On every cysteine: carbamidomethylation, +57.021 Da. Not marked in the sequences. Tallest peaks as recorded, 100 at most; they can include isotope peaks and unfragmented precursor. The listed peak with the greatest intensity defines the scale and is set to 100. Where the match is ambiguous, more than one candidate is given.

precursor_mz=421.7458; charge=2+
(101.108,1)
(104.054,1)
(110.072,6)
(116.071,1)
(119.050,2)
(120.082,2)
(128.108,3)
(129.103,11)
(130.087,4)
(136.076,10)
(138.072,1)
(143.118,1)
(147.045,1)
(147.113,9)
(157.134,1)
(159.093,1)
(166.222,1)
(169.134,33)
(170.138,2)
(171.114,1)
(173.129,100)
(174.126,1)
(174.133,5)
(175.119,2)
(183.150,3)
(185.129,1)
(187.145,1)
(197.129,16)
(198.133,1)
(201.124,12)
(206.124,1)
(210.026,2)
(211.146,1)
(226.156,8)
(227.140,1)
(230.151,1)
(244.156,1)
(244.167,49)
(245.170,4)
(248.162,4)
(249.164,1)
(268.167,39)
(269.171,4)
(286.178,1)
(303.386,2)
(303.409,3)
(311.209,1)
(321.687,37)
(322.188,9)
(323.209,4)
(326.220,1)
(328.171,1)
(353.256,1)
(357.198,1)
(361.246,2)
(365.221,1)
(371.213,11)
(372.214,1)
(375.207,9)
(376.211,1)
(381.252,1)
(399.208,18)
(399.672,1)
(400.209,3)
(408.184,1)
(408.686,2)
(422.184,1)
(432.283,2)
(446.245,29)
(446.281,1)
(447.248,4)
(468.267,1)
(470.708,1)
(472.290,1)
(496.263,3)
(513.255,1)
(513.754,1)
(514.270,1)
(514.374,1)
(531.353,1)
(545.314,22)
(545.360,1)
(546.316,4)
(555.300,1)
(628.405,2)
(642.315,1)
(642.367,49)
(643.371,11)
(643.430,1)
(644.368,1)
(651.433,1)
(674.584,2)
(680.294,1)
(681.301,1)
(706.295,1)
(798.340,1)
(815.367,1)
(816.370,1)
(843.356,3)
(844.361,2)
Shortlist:
1) SLPVAMPK (almost certain)
Molecular formula: C38H67N9O10S | Calculated monoisotopic mass: 841.4732 Da | Mass error: +4.6 ppm | Backbone bonds with an ion: 6 of 7 | Neutral mass: 841.477 Da | Order not shown by the fragments: S1-L2
Interpreted peaks: y1+ at 147.113; y2+ at 244.167; y3+ at 375.207; y4+ at 446.245; y5+ at 545.314; y6+ at 642.367; y6++ at 321.687; b2+ at 201.124; y1-H2O+ at 129.103; y1-NH3+ at 130.087; y2-H2O+ at 226.156; y2-NH3+ at 227.140; y3-H2O+ at 357.198; a2+ at 173.129; int(VA-CO) at 143.118; int(PV-CO) at 169.134; int(VA) at 171.114; int(LP-CO) at 183.150; int(PV) at 197.129; int(LP) at 211.146; int(PVA) at 268.167; int(LPVA) at 381.252; int(PVAM) at 399.208; int(PVAMP) at 496.263; immonium K at 101.108; immonium M at 104.054; int(PV-CO) M+1 at 170.138; a2+ M+1 at 174.133; int(PV) M+1 at 198.133; y2+ M+1 at 245.170; int(PVA) M+1 at 269.171; y6++ M+1 at 322.188; y3+ M+1 at 376.211; int(PVAM) M+1 at 400.209; y4+ M+1 at 447.248; y5+ M+1 at 546.316; y6+ M+1 at 643.371; y6+ M+2 at 644.368

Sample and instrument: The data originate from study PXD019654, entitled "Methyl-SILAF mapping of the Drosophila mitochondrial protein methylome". Species of origin: Drosophila melanogaster. The proteins had been digested by trypsin. MS/MS fragmentation: HCD.